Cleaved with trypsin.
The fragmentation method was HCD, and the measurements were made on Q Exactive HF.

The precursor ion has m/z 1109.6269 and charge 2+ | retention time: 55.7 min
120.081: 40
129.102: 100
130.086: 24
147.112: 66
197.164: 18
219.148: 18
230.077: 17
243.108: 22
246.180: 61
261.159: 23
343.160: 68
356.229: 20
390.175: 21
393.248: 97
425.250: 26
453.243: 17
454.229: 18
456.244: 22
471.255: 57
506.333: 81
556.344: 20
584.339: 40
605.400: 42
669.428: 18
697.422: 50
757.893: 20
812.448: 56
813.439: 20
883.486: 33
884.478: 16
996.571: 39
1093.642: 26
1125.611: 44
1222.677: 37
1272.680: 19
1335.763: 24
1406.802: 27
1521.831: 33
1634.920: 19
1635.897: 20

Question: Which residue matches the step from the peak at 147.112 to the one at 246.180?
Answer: The interval measures 99.068 and matches valine (V), residue mass 99.068.

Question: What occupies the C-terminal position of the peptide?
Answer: Lysine (K).

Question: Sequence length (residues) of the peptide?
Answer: The peptide has 19 residues.

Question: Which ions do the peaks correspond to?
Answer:
120.081	F immonium
129.102	y1-H2O
130.086	y1-NH3
147.112	y1
230.077	int(ND)
243.108	int(NQ)
246.180	y2
261.159	int(IF)
343.160	int(LND)
356.229	b3
390.175	int(FNQ)
393.248	y3
453.243	b4-H2O
454.229	b4-NH3
456.244	int(LNDL)
471.255	b4
506.333	y4
556.344	a5
584.339	b5
605.400	y5
669.428	a6
697.422	b6
757.893	b13²⁺
812.448	b7
883.486	b8
996.571	b9
1093.642	y9
1125.611	b10
1222.677	y10
1272.680	b11
1335.763	y11
1406.802	y12
1521.831	y13
1634.920	y14

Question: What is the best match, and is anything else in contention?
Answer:
1. KLNDLLDALEFNQVVIFVK, probability 99%

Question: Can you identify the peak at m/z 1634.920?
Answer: The ion observed at m/z 1634.920 is y14. It represents the last 14 residues (LDALEFNQVVIFVK), charge 1+.

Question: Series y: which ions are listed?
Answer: y1, y2, y3, y4, y5, y9, y10, y11, y12, y13 and y14.